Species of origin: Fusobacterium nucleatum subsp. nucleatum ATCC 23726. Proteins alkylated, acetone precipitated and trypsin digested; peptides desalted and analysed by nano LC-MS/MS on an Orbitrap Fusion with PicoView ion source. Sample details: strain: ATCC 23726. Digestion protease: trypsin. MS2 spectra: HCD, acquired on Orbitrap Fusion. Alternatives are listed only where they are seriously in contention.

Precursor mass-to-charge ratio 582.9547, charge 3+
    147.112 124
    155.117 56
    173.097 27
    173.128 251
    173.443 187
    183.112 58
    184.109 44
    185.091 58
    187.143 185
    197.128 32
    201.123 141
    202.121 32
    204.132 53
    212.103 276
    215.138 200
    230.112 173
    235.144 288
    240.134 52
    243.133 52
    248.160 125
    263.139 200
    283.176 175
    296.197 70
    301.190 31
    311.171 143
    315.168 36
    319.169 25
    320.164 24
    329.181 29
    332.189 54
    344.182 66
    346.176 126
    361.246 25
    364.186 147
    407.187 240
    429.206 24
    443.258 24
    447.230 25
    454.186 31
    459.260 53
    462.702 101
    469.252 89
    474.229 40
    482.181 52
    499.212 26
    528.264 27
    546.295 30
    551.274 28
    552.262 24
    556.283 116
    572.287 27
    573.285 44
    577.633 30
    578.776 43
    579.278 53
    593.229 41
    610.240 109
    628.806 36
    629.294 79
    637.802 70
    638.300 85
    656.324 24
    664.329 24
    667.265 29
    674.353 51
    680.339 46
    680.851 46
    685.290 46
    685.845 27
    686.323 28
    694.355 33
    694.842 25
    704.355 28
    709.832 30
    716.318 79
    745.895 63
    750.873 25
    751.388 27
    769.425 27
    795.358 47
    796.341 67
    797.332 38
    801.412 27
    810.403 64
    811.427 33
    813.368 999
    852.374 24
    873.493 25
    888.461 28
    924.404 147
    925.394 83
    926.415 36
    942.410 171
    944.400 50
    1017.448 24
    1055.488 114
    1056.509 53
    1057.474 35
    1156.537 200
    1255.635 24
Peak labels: [(147.112, "y1"), (173.128, "TV-CO internal"), (183.112, "TV-H2O internal"), (187.143, "TL-CO internal"), (197.128, "TL-H2O internal"), (201.123, "TV internal"), (202.121, "a3"), (204.132, "y2"), (212.103, "b3-H2O"), (215.138, "TL internal"), (230.112, "b3"), (235.144, "VY-CO internal"), (243.133, "LE internal"), (263.139, "VY internal"), (311.171, "b4-H2O"), (315.168, "y3-NH3"), (329.181, "b4"), (332.189, "y3"), (344.182, "TLE internal"), (346.176, "TVY-H2O internal"), (364.186, "TVY internal"), (407.187, "y7++"), (462.702, "y8-H2O++"), (469.252, "y4"), (474.229, "b5-H2O"), (482.181, "PC(cam)SH internal"), (556.283, "y5"), (578.776, "y10++"), (579.278, "y10++ isotope"), (610.240, "PC(cam)SHQ internal"), (674.353, "b7-H2O"), (709.832, "y12++"), (716.318, "y6"), (750.873, "y13-NH3++"), (795.358, "y7-H2O"), (796.341, "y7-NH3"), (813.368, "y7"), (924.404, "y8-H2O"), (925.394, "y8-NH3"), (942.410, "y8"), (1055.488, "y9"), (1156.537, "y10")]
Likeliest peptide: GATVYVTLEPC(cam)SHQGK
Match confidence: firm
Alternatives: none
Molecular formula: C75H119N21O25S | Calculated mass: 1745.8407 Da | Error: +0.9 ppm | Backbone bonds with an ion: 12 of 15 | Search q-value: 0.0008 | From protein: Riboflavin biosynthesis protein RibD (ribD, D5RAX3) | Protein positions: 68-83 | Precursor neutral mass: 1745.842 Da